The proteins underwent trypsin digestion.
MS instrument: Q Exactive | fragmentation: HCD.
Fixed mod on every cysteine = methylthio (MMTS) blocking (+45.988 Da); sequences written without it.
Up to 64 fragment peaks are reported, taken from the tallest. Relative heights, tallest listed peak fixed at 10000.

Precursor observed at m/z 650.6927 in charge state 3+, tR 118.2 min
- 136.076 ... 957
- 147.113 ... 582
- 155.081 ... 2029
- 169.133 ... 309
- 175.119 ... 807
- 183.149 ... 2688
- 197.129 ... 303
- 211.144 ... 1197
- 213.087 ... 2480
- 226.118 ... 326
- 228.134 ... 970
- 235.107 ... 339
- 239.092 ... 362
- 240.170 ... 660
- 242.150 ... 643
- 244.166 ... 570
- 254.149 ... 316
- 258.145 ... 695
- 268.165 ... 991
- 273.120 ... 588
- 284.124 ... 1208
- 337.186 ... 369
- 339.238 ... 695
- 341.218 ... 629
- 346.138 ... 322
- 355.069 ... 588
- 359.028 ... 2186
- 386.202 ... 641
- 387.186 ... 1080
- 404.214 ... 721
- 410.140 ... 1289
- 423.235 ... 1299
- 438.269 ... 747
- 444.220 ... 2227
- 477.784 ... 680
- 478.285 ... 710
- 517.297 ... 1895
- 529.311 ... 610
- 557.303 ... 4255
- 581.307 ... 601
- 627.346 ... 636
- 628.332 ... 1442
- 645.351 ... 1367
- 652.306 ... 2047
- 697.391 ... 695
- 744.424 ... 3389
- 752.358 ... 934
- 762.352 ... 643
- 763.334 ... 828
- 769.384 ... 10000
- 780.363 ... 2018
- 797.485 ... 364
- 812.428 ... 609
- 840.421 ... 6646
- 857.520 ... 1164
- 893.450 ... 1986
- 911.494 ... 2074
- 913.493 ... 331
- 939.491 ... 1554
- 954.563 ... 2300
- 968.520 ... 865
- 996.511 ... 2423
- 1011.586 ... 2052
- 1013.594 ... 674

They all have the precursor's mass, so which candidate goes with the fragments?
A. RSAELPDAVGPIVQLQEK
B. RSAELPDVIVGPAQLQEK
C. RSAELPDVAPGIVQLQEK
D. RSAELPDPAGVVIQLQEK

It's A: RSAELPDAVGPIVQLQEK.

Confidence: 99%
Identified fragments: y1 at 147.113, y3 at 404.214, y4 at 517.297, y5 at 645.351, y6 at 744.424, y8 at 954.563, y8 2+ at 477.784, y9 at 1011.586, y13 2+ at 697.391, b4 at 444.220, b5 at 557.303, b7 at 769.384, b8 at 840.421, b9 at 939.491, b10 at 996.511, y2-H2O at 258.145, y3-H2O at 386.202, y3-NH3 at 387.186, y5-H2O at 627.346, y5-NH3 at 628.332, b7-NH3 at 752.358, a5 at 529.311, a8 at 812.428, a9 at 911.494, a10 at 968.520, internal GP at 155.081, internal LP-CO at 183.149, internal LP at 211.144, internal PD at 213.087, internal VQ at 228.134, internal QL at 242.150, internal VGP at 254.149, internal GPI at 268.165, internal PDA at 284.124, internal IVQ at 341.218, internal PIVQ at 438.269, y8 2+ isotope at 478.285